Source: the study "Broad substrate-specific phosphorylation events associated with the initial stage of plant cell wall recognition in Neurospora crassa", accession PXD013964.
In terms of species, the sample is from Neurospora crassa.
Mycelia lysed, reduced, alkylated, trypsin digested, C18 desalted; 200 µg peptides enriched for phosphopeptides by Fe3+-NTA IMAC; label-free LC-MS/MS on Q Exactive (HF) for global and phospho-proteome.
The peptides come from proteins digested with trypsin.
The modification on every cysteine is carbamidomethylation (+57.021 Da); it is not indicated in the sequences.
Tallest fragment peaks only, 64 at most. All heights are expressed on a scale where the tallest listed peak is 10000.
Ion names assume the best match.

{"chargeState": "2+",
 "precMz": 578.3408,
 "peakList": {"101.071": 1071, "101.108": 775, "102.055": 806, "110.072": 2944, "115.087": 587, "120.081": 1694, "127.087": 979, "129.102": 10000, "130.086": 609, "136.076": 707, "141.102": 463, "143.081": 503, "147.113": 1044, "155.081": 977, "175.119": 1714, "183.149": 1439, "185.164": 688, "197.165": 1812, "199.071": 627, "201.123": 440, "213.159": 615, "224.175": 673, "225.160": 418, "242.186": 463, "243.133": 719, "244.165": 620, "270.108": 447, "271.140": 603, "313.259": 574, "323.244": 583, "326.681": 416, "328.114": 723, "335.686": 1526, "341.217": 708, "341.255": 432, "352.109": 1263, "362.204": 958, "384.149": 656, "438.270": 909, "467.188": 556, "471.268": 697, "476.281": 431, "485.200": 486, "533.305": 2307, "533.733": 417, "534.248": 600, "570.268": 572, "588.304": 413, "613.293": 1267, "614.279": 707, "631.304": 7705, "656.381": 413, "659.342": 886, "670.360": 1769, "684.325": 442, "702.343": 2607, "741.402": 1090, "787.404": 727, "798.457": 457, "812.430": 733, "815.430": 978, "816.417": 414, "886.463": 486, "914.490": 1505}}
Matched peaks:
* 101.108 = a1+
* 129.102 = y1-H2O+
* 130.086 = y1-NH3+
* 147.113 = y1+
* 224.175 = b2-H2O+
* 225.160 = b2-NH3+
* 242.186 = b2+
* 270.108 = internal-PGD
* 313.259 = a3+
* 323.244 = b3-H2O+
* 341.255 = b3+
* 362.204 = y3+
* 384.149 = internal-PGDN
* 485.200 = internal-PGDNT
* 534.248 = y5+
* 613.293 = y6-H2O+
* 614.279 = y6-NH3+
* 631.304 = y6+
* 684.325 = y7-H2O+
* 702.343 = y7+
* 815.430 = y8+
* 914.490 = y9+
Peptide call: KIVIAPGDNTK (0.99)
Elemental formula: C51H90N14O16 | Mass error: +1.0 ppm | Bond coverage: 7 of 10 | Protein: Curved DNA-binding protein (NCU00422, U9W548) | Residues: 225-235 | Species: Neurospora crassa